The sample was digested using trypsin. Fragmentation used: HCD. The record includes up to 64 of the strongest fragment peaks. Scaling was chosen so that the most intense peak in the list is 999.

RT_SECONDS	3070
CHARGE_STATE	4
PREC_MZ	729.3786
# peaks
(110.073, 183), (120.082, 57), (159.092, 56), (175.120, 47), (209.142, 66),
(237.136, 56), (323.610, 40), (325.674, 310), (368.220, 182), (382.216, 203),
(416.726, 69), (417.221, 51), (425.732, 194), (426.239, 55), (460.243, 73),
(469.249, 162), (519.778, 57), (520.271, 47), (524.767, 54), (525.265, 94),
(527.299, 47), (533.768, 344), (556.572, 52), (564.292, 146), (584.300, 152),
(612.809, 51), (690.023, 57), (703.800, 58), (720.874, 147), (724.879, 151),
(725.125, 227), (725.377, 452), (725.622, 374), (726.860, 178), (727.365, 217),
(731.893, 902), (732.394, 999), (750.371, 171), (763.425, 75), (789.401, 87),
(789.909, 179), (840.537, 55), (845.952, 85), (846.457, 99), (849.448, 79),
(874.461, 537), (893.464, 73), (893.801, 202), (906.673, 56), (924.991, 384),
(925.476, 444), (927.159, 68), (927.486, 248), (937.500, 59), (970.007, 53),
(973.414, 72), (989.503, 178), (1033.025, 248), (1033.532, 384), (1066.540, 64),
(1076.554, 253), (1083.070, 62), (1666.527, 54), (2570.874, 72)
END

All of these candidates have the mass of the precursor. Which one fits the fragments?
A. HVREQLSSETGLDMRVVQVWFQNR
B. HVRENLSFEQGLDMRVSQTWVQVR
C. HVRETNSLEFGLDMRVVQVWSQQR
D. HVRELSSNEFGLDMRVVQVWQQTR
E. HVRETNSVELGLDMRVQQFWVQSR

A, that is, HVREQLSSETGLDMRVVQVWFQNR. The matched b and y ions number 28 for A, 3 for B, 9 for C, 3 for D and 3 for E.

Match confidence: near certain, 99%
Marked peaks: 110.073 -> immonium H | 120.082 -> immonium F | 159.092 -> immonium W | 175.120 -> y1 | 209.142 -> a2 | 237.136 -> b2 | 325.674 -> b5²⁺ | 382.216 -> b6²⁺ | 416.726 -> b7-H2O²⁺ | 417.221 -> y3 | 425.732 -> b7²⁺ | 460.243 -> b8-H2O²⁺ | 469.249 -> b8²⁺ | 524.767 -> b9-H2O²⁺ | 525.265 -> b9-NH3²⁺ | 527.299 -> internal REQL | 533.768 -> b9²⁺ | 564.292 -> y4 | 584.300 -> b10²⁺ | 612.809 -> b11²⁺ | 724.879 -> parent-H2O⁴⁺ | 725.125 -> parent-NH3⁴⁺ | 725.377 -> parent-NH3⁴⁺ M+1 | 725.622 -> parent-NH3⁴⁺ M+2 | 726.860 -> b13²⁺ | 727.365 -> b13²⁺ M+1 | 731.893 -> y11²⁺ | 732.394 -> y11²⁺ M+1 | 750.371 -> y5 | 763.425 -> b6 | 789.401 -> y12²⁺ | 845.952 -> y13²⁺ | 846.457 -> y13²⁺ M+1 | 849.448 -> y6 | 874.461 -> y14²⁺ | 893.464 -> y22³⁺ | 893.801 -> y22³⁺ M+1 | 924.991 -> y15²⁺ | 937.500 -> b8 | 989.503 -> y16²⁺ | 1033.025 -> y17²⁺ | 1033.532 -> b18²⁺ | 1066.540 -> b9 | 1076.554 -> y8 | 1083.070 -> b19²⁺